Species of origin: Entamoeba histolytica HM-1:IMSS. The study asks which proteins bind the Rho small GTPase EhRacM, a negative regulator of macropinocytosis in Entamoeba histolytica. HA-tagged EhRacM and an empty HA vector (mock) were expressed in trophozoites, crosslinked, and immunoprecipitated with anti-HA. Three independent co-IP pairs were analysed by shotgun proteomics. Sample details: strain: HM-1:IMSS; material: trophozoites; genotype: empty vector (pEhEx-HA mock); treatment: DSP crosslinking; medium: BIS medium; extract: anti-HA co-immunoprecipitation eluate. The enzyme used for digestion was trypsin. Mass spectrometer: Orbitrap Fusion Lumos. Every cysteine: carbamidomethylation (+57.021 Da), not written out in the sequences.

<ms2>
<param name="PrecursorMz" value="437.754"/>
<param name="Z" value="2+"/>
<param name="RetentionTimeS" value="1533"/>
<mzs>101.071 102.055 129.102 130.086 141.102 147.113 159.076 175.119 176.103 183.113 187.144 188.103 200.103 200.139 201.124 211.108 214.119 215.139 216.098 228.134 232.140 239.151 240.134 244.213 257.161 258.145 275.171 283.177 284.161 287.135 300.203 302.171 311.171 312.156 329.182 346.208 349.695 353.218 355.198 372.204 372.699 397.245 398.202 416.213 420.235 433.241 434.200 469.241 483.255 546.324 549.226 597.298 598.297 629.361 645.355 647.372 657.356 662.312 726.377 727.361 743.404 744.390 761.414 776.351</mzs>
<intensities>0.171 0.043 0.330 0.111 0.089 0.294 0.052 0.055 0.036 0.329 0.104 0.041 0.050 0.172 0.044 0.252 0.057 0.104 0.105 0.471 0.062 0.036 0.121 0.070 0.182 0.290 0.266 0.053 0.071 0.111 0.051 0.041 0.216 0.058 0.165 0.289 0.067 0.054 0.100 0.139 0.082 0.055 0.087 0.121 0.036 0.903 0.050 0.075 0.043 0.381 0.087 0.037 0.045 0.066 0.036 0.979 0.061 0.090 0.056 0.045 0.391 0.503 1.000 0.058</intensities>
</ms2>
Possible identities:
1) INTLSAQK (secure, 99%)
Elemental formula: C37H67N11O13; Theoretical neutral mass: 873.4920 Da; Share of listed intensity explained: 83%; Cleavages seen: 7 of 7; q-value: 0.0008; Protein: Myosin heavy chain (EHI_110180, C4LU72); Location: 1969-1976; Observed mass: 873.493 Da
Interpreted peaks:
147.113 → y1 +K
275.171 → y2 +Q
346.208 → y3 +A
433.241 → y4 +S
546.324 → y5 +L
647.372 → y6 +T
761.414 → y7 +N
228.134 → b2 +IN
329.182 → b3 +T
129.102 → y1-H2O
130.086 → y1-NH3
257.161 → y2-H2O
258.145 → y2-NH3
416.213 → y4-NH3
629.361 → y6-H2O
743.404 → y7-H2O
744.390 → y7-NH3
372.204 → y7-H2O++
372.699 → y7-NH3++
211.108 → b2-NH3
311.171 → b3-H2O
312.156 → b3-NH3
200.139 → a2
159.076 → internal SA
183.113 → internal LS-H2O
187.144 → internal TL-CO
188.103 → internal NT-CO
200.103 → internal AQ
201.124 → internal LS
215.139 → internal TL
216.098 → internal NT
284.161 → internal TLS-H2O
287.135 → internal SAQ
302.171 → internal TLS
101.071 → immonium Q
Probably co-isolated: VNIDSDGR [z=2] - y1 175.119, b2 214.119, y2 232.140, y4 434.200, y5 549.226, y6 662.312, y7 776.351